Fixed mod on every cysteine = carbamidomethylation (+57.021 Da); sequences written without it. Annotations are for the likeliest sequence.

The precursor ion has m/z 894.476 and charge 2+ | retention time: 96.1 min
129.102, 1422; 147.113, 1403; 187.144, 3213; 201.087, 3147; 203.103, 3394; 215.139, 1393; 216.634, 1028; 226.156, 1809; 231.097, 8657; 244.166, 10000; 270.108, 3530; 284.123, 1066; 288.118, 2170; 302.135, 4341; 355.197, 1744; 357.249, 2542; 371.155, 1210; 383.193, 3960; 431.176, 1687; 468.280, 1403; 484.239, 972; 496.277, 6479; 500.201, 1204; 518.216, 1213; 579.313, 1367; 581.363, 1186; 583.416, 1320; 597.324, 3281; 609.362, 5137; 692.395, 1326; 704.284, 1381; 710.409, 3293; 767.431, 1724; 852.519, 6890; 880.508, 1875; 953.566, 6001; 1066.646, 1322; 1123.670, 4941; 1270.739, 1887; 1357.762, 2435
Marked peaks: {"y1 +K": 147.113, "y2 +P": 244.166, "y3 +I": 357.249, "y5 +II": 583.416, "y8 +PGD": 852.519, "y9 +T": 953.566, "y10 +I": 1066.646, "y11 +G": 1123.670, "y12 +F": 1270.739, "y13 +S": 1357.762, "b2 +TE": 231.097, "b3 +A": 302.135, "b4 +E": 431.176, "y1-H2O": 129.102, "y2-H2O": 226.156, "y9-H2O^2+": 468.280, "b3-H2O": 284.123, "b5-H2O": 500.201, "b7-H2O": 704.284, "a2": 203.103, "int. IT-CO": 187.144, "int. EA": 201.087, "int. IT": 215.139, "int. PGD": 270.108, "int. AES": 288.118, "int. TPGD": 371.155, "int. PGDI": 383.193, "int. PGDII": 496.277, "int. PGDIII": 609.362}
Candidates: {"TEAESFGITPGDIIIPK": "99%"}
Molecular formula: C81H130N18O27
Calculated monoisotopic mass: 1786.9353 Da
Matched intensity: 83%
Backbone bonds with an ion: 12 of 16
Protein match: Glutamyl aminopeptidase (pepA, A0AAX1K2Q9)
Protein positions: 148-164
Order not fixed by the main ion series: T1-E2, P10-D12

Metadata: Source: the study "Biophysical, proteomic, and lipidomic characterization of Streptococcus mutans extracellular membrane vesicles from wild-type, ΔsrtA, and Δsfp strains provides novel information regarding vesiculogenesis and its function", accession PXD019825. Taxonomy: Streptococcus mutans serotype C. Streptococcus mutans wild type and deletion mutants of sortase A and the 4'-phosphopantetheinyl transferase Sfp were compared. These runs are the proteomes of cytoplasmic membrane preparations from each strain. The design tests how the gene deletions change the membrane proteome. Conditions of this sample: material: cytoplasmic membrane; medium: Terleckyj defined medium; genotype: srtA deletion. Protein cleavage by trypsin. Mass spectrometer: Q Exactive HF.